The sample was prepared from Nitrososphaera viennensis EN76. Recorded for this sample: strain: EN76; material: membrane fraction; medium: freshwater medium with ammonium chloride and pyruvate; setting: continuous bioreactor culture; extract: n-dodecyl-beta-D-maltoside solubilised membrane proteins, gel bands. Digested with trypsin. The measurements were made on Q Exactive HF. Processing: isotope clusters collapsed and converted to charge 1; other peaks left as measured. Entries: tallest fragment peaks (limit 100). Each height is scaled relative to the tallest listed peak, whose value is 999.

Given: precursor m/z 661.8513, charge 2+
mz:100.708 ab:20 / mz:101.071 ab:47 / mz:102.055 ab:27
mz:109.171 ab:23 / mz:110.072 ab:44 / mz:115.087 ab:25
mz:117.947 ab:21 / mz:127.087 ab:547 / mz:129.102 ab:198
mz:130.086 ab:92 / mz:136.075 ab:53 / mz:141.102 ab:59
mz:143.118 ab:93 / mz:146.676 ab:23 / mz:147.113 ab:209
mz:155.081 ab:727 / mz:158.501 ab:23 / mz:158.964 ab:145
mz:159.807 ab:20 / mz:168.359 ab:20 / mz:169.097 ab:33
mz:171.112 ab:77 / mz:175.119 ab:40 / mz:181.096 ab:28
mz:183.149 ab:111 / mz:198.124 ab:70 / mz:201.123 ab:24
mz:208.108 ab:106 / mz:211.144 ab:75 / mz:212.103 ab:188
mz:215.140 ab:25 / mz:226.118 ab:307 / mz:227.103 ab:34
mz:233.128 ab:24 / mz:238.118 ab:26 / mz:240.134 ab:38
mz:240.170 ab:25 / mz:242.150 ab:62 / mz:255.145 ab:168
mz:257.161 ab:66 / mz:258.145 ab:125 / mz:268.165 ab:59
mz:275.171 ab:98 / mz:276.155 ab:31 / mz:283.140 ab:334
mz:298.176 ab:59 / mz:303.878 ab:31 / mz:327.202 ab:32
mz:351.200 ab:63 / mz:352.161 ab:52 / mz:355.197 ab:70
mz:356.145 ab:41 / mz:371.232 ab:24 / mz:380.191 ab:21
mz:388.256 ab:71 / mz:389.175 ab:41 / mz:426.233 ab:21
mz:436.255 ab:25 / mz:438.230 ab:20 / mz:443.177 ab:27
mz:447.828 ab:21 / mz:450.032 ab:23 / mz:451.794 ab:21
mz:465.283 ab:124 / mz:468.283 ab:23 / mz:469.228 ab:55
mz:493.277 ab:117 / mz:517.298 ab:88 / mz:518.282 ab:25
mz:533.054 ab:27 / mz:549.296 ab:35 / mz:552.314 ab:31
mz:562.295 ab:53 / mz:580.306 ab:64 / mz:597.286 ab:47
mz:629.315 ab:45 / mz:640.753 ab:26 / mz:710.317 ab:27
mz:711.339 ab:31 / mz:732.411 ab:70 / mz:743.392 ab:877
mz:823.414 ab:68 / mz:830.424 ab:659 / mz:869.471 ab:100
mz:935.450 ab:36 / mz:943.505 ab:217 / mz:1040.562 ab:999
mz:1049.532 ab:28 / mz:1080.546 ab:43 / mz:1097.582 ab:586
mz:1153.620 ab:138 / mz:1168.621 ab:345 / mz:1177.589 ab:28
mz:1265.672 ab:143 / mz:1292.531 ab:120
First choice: GPAGPLSPEELQK
Confidence: confident
Other candidates: none
Precursor mass error: +0.2 ppm
Bond coverage: 11 of 12
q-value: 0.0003
Protein match: Putative beta-lactamase domain protein (NVIE_022830, A0A060HIZ0)
Protein positions: 238-250
Measured neutral mass: 1321.688 Da
Assignments: 101.071 (imm Q) | 102.055 (imm E) | 127.087 (a2) | 129.102 (y1-H2O) | 130.086 (y1-NH3) | 141.102 (int PA-CO) | 147.113 (y1) | 155.081 (b2) | 169.097 (int PA) | 183.149 (int PL-CO) | 198.124 (a3) | 201.123 (int LS) | 208.108 (b3-H2O) | 211.144 (int PL) | 226.118 (b3) | 227.103 (int PE) | 242.150 (int LQ) | 255.145 (a4) | 257.161 (y2-H2O) | 258.145 (y2-NH3) | 268.165 (int GPL) | 275.171 (y2) | 283.140 (b4) | 298.176 (int PLS) | 355.197 (int GPLS) | 356.145 (int PEE) | 371.232 (y3-NH3) | 380.191 (b5) | 388.256 (y3) | 436.255 (int PAGPL) | 443.177 (int SPEE) | 465.283 (a6) | 469.228 (int PEEL) | 493.277 (b6) | 517.298 (y4) | 549.296 (y10 2+) | 552.314 (a7) | 562.295 (b7-H2O) | 580.306 (b7) | 597.286 (int PEELQ) | 629.315 (y5-NH3) | 743.392 (y6) | 830.424 (y7) | 935.450 (b10) | 943.505 (y8) | 1040.562 (y9) | 1097.582 (y10) | 1168.621 (y11) | 1265.672 (y12)